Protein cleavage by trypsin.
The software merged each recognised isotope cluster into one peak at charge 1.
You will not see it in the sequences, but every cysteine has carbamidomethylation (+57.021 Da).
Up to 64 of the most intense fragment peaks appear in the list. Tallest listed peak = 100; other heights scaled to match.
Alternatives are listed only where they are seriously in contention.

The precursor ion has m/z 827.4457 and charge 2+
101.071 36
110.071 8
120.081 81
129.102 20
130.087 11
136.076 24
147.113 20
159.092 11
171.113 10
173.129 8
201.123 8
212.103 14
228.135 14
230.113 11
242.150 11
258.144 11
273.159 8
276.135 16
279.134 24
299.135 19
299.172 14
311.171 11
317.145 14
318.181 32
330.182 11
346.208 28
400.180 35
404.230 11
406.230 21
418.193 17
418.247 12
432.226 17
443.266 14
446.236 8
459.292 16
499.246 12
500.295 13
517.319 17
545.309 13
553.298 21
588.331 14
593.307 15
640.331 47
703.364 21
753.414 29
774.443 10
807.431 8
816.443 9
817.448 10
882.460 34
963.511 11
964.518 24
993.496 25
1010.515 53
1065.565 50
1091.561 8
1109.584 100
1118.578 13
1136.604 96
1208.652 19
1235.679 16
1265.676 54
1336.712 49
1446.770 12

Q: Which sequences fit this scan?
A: LGFAGVVQEISFGTTK (prob. 0.99)

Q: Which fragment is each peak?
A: y10 (1109.584), imm(F) (120.081), y12 (1265.676), y9 (1010.515), y13 (1336.712), y6 (640.331), imm(Q) (101.071), y8 (882.460), b3 (318.181), y7 (753.414), y9-17 (993.496), y4 (406.230), y5 (553.298), y1 (147.113), y1-18 (129.102), y11 (1208.652), internal GFA (276.135), internal VQ (228.135), b6 (545.309), a5 (418.247), y1-17 (130.087), b2 (171.113), internal IS (201.123), b5 (446.236), internal IS-28 (173.129)

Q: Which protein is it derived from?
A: T-complex protein 1 subunit epsilon (Cct5, P80316), residues 353 to 368.

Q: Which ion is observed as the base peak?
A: Identity of m/z 1109.584: y10 - the last 10 residues (VQEISFGTTK), charge 1+.

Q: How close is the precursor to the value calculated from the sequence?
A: The calculated m/z comes out at 827.4460, for an error of -0.3 ppm.

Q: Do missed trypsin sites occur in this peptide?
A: None were missed.